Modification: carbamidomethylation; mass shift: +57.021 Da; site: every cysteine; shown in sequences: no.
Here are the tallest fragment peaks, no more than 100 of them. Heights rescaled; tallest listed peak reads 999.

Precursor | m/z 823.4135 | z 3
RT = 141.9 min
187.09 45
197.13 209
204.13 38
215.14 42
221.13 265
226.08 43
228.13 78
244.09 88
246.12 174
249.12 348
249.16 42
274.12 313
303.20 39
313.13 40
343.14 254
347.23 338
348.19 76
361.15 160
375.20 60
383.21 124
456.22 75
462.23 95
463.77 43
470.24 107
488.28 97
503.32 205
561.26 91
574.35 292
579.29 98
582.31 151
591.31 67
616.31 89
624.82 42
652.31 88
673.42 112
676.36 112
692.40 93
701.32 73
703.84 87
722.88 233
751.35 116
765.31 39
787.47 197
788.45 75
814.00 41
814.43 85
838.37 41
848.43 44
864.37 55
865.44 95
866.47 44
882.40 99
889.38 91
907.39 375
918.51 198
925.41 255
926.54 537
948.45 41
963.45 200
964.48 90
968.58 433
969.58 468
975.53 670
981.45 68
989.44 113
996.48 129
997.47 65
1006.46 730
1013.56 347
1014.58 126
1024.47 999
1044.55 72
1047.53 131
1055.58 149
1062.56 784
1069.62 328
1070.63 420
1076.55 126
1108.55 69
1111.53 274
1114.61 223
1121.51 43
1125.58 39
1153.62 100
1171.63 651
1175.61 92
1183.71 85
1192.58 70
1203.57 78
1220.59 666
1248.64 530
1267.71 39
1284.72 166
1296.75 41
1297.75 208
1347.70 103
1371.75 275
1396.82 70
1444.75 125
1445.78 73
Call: (+43.01)-VLGEHGDSSVPVWSGMNVAGVSLK
Confidence in the match: 99%
Modifications: carbamylation on the N-terminus
Mass error: +0.9 ppm
Precursor neutral mass: 2467.219 Da
Fragment ions: 197.13: VP internal, 215.14: y4-NH3^2, 228.13: VAG internal, 246.12: WS-CO internal, 274.12: WS internal, 347.23: y3, 383.21: PVW internal, 470.24: PVWS internal, 503.32: y5, 561.26: b11^2, 574.35: y6, 579.29: b5, 616.31: y12-NH3^2, 624.82: y12^2, 673.42: y7, 703.84: b13^2, 722.88: y14^2, 787.47: y8, 838.37: b8, 907.39: b9-H2O, 918.51: y9, 925.41: b9, 975.53: y10, 1006.46: b10-H2O, 1024.47: b10, 1044.55: y11-H2O, 1062.56: y11, 1121.51: b11, 1220.59: b12, 1248.64: y12, 1347.70: y13, 1444.75: y14

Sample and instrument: Organism(s): Homo sapiens. The sample: run type: fraction series; material: cell lysate tryptic digest; method: 2D SCX-RP UHPLC-MS/MS, long gradients; fraction: SCX 20 mM salt step. The spectra were recorded with HCD fragmentation.